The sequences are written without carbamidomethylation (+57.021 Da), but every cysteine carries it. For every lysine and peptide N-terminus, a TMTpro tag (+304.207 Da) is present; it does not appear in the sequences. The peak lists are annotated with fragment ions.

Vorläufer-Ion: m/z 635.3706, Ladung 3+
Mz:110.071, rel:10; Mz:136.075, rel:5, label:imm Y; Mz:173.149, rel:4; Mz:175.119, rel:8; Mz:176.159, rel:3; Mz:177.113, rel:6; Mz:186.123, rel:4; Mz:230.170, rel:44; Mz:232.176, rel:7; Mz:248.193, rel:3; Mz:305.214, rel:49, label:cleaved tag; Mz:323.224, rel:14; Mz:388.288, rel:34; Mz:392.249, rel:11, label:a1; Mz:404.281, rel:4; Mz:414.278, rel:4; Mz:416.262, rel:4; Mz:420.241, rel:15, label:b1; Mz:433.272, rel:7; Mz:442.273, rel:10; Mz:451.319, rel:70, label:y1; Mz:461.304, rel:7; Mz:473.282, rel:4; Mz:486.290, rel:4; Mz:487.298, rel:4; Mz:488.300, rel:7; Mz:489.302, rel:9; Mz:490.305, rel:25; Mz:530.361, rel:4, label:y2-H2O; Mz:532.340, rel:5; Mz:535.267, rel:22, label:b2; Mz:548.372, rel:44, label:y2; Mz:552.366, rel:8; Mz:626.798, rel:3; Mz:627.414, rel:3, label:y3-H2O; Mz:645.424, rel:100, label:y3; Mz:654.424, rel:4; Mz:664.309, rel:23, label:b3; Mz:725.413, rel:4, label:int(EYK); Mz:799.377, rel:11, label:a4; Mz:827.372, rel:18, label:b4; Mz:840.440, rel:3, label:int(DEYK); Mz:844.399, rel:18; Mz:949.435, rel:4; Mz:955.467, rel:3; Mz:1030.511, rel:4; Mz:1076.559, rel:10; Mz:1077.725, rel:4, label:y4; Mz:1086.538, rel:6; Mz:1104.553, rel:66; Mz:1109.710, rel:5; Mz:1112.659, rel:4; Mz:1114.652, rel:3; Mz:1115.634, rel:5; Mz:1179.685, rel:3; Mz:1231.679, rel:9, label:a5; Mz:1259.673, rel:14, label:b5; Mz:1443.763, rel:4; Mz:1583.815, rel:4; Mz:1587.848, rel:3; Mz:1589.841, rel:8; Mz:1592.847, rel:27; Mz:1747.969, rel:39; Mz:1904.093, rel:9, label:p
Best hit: DDEYKPPK
Confidence in the match: high, 99%
Also possible: none
Modified residues: only the fixed ones; Elemental formula: C68[13C]21H141N13[15N]6O25; Calculated mass: 1903.0873 Da; Explained intensity: 48%; Backbone bonds with an ion: 7 of 7; Protein match: Zinc transporter 7 (Slc30a7, Q9JKN1); Residues: 8-15; Protein's organism: Mus musculus; Observed mass: 1903.090 Da

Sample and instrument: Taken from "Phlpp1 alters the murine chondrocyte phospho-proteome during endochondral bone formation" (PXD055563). The biological material was derived from Mus musculus. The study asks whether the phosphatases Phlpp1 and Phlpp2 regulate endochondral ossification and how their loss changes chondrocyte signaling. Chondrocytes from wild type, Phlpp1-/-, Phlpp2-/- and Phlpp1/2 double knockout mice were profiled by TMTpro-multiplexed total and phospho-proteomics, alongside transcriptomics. Recorded for this sample: material: chondrocytes; extract: total protein (unenriched); fraction: 12. The peptides result from digestion with trypsin. MS instrument: Orbitrap Fusion Lumos.